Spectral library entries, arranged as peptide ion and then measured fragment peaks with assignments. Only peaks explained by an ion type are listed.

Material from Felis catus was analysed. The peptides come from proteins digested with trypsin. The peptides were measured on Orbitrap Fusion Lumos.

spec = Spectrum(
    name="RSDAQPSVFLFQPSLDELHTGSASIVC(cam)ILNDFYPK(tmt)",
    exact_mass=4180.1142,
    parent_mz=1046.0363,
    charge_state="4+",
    peaks=[(110.071, 6, "imm(H)"), (120.080, 20, "imm(F)"), (133.043, 5, "imm(C(cam))"), (136.075, 5, "imm(Y)"), (185.092, 4, "int(PS)"), (230.170, 8, "tag ion"), (246.127, 6, "int(C(cam)I-28)"), (260.106, 5, "int(VC(cam))"), (274.122, 7, "int(C(cam)I)"), (276.134, 5, "int(FQ)"), (343.161, 6, "int(LND)"), (359.166, 4, "b3"), (376.276, 19, "y1"), (377.146, 5, "int(NDF)"), (412.206, 4, "b8-18^2+"), (430.204, 3, "b4"), (473.328, 100, "y2"), (558.262, 12, "b5"), (636.392, 23, "y3"), (742.346, 4, "b7"), (783.461, 9, "y4"), (813.421, 5, "a8"), (841.415, 18, "b8"), (898.484, 7, "y5"), (988.484, 16, "b9"), (1012.528, 8, "y6"), (1073.566, 4, "a10"), (1101.566, 16, "b10"), (1125.613, 5, "y7"), (1234.100, 5, "b23-17^2+"), (1248.641, 8, "b11"), (1249.639, 8, "b11 isotope"), (1277.126, 5, "b24-18^2+"), (1277.624, 11, "b24-17^2+"), (1333.669, 4, "b25-18^2+"), (1334.163, 13, "b25-17^2+"), (1376.692, 13, "b12"), (1377.695, 14, "b12 isotope"), (1392.203, 3, "b26^2+"), (1392.699, 10, "b26^2+ isotope")]
)
How sure: very strong, 99%

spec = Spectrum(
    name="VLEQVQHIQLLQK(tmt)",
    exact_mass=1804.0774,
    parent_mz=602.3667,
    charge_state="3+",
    peaks=[(101.071, 9, "imm(Q)"), (110.071, 13, "imm(H)"), (185.164, 97, "a2"), (213.159, 35, "b2"), (230.170, 64, "tag ion"), (240.098, 17, "int(EQ-18)"), (243.133, 9, "int(LE)"), (258.108, 12, "int(EQ)"), (365.193, 13, "int(VQH)"), (371.193, 14, "int(LEQ)"), (376.276, 100, "y1"), (379.210, 11, "int(QHI)"), (487.308, 34, "y2-17"), (504.334, 99, "y2"), (554.856, 26, "y7^2+"), (600.391, 13, "y3-17"), (617.418, 79, "y3"), (668.420, 10, "y9^2+"), (723.939, 15, "y10-17^2+"), (730.502, 52, "y4"), (732.451, 15, "y10^2+"), (787.964, 16, "y11-18^2+"), (796.970, 33, "y11^2+"), (834.447, 11, "b7"), (841.534, 22, "y5-17"), (853.512, 17, "y12^2+"), (858.561, 73, "y5"), (971.645, 50, "y6"), (1075.590, 13, "b9"), (1108.703, 26, "y7")]
)
How sure: very strong, 99%